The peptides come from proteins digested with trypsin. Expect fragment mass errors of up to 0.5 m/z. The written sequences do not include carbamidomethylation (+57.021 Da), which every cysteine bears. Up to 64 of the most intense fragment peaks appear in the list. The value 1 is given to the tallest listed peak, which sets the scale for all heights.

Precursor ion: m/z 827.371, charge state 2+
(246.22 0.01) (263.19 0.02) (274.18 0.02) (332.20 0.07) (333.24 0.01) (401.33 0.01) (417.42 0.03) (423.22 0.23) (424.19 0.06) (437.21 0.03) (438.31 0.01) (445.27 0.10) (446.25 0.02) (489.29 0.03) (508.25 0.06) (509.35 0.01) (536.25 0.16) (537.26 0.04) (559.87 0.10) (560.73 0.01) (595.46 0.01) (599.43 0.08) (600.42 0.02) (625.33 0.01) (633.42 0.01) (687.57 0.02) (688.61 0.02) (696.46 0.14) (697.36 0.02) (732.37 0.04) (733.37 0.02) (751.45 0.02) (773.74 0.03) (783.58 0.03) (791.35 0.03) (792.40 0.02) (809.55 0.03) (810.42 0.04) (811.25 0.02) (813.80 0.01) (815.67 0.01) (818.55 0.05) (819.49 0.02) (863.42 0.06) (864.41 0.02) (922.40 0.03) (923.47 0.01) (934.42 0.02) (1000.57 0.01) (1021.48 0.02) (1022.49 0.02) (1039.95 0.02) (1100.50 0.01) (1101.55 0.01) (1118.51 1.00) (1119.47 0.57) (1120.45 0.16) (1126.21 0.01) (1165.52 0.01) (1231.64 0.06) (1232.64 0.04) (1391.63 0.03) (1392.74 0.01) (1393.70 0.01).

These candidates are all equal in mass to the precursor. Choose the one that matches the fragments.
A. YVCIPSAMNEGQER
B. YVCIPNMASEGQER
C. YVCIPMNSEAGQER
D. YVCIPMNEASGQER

Final answer: A, YVCIPSAMNEGQER. Looking at matched b and y ions, we get 17 for A, 12 for B, 13 for C and 13 for D.

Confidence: very strong
Fragment assignments:
489.29,y4+
732.37,y6+
863.42,y7+
934.42,y8+
1021.48,y9+
1118.51,y10+
559.87,y10++
1231.64,y11+
1391.63,y12+
696.46,y12++
423.22,b3+
536.25,b4+
791.35,b7+
922.40,b8+
1165.52,b10+
508.25,a4+
818.55,precursor-H2O++
424.19,b3+ isotope
537.26,b4+ isotope
733.37,y6+ isotope
792.40,b7+ isotope
864.41,y7+ isotope
923.47,b8+ isotope
1119.47,y10+ isotope
1232.64,y11+ isotope
1392.74,y12+ isotope